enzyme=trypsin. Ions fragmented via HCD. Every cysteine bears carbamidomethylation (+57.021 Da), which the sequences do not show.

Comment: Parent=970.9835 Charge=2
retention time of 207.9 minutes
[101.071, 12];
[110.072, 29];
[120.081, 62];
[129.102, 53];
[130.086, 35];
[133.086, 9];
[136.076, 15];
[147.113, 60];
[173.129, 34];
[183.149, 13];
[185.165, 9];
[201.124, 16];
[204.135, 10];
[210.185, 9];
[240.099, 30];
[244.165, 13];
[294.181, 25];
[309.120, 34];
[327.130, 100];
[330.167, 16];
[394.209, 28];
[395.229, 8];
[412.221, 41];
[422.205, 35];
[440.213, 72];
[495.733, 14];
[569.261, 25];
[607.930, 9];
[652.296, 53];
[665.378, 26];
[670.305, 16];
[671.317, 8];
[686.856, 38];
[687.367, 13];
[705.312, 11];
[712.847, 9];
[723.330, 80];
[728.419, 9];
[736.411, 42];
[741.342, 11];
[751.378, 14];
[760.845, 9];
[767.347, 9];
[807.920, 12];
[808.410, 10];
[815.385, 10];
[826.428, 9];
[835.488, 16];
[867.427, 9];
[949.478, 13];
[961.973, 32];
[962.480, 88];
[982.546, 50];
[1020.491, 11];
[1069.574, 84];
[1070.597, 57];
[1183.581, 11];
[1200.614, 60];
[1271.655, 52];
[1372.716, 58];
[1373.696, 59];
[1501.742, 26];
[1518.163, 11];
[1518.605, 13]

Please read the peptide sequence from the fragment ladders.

The precursor's neutral mass is 1939.952 Da, given m/z 970.9835 and charge 2+.

Start at 19.018 (water plus a proton) and follow the y series from the C-terminus:
y1 147.113: +128.095 = K
y2 294.181: +147.068 = F
y3 395.229: +101.048 = T
y5 665.378: +270.149 = a gap that could be N + R
y6 736.411: +71.033 = A
y7 835.488: +99.077 = V
y8 982.546: +147.058 = F
y9 1069.574: +87.028 = S
y10 1200.614: +131.040 = M
y11 1271.655: +71.041 = A
y12 1372.716: +101.061 = T
y13 1501.742: +129.026 = E
From the last y ion to the whole peptide (MH+): 439.22 = an unread stretch

b series (read from the N-terminus; start 1.007, a proton):
b? 240.099: +239.092 = an unread stretch
b? 327.130: +87.031 = S
b? 440.213: +113.083 = L/I
b? 569.261: +129.048 = E
b? 670.305: +101.044 = T
b? 741.342: +71.037 = A

So far the sequence reads [239.092 Da]SLETAMSFVA[270.149 Da]TFK, with masses in place of the unread parts. L stands for leucine or isoleucine, which have the same mass.

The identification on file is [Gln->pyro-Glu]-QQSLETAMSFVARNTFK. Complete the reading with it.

- [Gln->pyro-Glu]-QQ: calculated 239.091, observed 239.092
- RN: calculated 270.144, observed 270.149
Peptide mass: 1939.946 Da (calculated).

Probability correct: 99%
Peak assignments: [(101.071, "immonium Q"), (120.081, "immonium F"), (129.102, "y1-H2O"), (130.086, "y1-NH3"), (147.113, "y1"), (173.129, "int SL-CO"), (201.124, "int SL"), (240.099, "b2"), (294.181, "y2"), (309.120, "b3-H2O"), (327.130, "b3"), (330.167, "int SLE"), (395.229, "y3"), (412.221, "a4"), (422.205, "b4-H2O"), (440.213, "b4"), (569.261, "b5"), (652.296, "b6-H2O"), (665.378, "y5"), (670.305, "b6"), (686.856, "y12^2"), (723.330, "b7-H2O"), (736.411, "y6"), (741.342, "b7"), (751.378, "y13^2"), (807.920, "y14^2"), (815.385, "b15-H2O^2"), (835.488, "y7"), (961.973, "parent-H2O^2"), (962.480, "parent-NH3^2"), (982.546, "y8"), (1069.574, "y9"), (1183.581, "y10-NH3"), (1200.614, "y10"), (1271.655, "y11"), (1372.716, "y12"), (1501.742, "y13")]